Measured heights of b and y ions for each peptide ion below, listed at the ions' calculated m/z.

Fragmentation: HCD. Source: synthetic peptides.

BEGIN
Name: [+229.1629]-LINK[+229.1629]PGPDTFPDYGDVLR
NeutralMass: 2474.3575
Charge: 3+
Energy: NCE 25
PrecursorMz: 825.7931
mass/charge Int. label
175.1190 0.20 y1
288.2030 0.02 y2
343.2543 0.16 b1
387.2714 0.46 y3
456.3383 0.10 b2
464.3232 0.57 b4 2+
467.7351 0.02 y8 2+
512.8496 0.02 b5 2+
541.3604 0.16 b6 2+
559.3198 0.02 y5
570.3813 0.06 b3
647.4002 1.00 b8 2+
697.9240 0.13 b9 2+
722.3832 0.72 y6
771.4583 0.42 b10 2+
774.8701 0.07 y14 2+
837.4101 0.02 y7
877.4981 0.90 b12 2+
927.6392 0.09 b4
934.4629 0.21 y8
953.4990 0.03 y15 2+
959.0297 0.02 b13 2+
987.5405 0.02 b14 2+
1010.5205 0.07 y16 2+
1045.0540 0.35 b15 2+
1067.0625 0.10 y17 2+
1081.5312 0.04 y9
1094.5881 0.06 b16 2+
1151.1302 0.09 b17 2+
1182.5790 0.28 y10
1394.6587 0.03 y12
1451.6802 0.02 y13
1548.7329 0.09 y14
END